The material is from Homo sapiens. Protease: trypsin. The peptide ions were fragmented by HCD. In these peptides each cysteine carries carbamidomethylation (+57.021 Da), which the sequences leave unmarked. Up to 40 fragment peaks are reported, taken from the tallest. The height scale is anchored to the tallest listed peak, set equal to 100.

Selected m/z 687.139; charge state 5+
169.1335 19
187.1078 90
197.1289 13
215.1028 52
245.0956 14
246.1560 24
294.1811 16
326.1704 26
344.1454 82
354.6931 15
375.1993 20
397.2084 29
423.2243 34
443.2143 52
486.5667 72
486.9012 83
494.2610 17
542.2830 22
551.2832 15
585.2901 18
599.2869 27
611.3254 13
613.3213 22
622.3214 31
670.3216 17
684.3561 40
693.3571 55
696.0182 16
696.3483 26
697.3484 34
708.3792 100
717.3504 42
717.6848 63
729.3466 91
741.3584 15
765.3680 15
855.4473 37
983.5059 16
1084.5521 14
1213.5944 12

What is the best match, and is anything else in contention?
DVEVVAAPVEAMAPPVEAGAAPM(+15.99)ETQFPHVEAR - 98%

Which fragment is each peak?
246.1560 (y2), 375.1993 (y3), 611.3254 (y5), 708.3792 (y6), 354.6931 (y6^2), 855.4473 (y7), 983.5059 (y8), 1084.5521 (y9), 1213.5944 (y10), 729.3466 (y12^2), 486.5667 (y12^3), 717.3504 (y20^3), 215.1028 (b2), 344.1454 (b3), 443.2143 (b4), 542.2830 (b5), 613.3213 (b6), 684.3561 (b7), 697.3484 (y12-CH4SO^2), 187.1078 (a2), 169.1335 (PV-CO internal), 197.1289 (PV internal), 245.0956 (PM(+15.99) internal), 294.1811 (PPV internal), 326.1704 (PVE internal), 397.2084 (APVE internal), 423.2243 (PPVE internal), 494.2610 (PPVEA internal), 551.2832 (PPVEAG internal), 599.2869 (PVEAMA internal), 486.9012 (y12^3 isotope), 717.6848 (y20^3 isotope)

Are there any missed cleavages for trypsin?
No site was missed.

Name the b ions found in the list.
b2, b3, b4, b5, b6 and b7.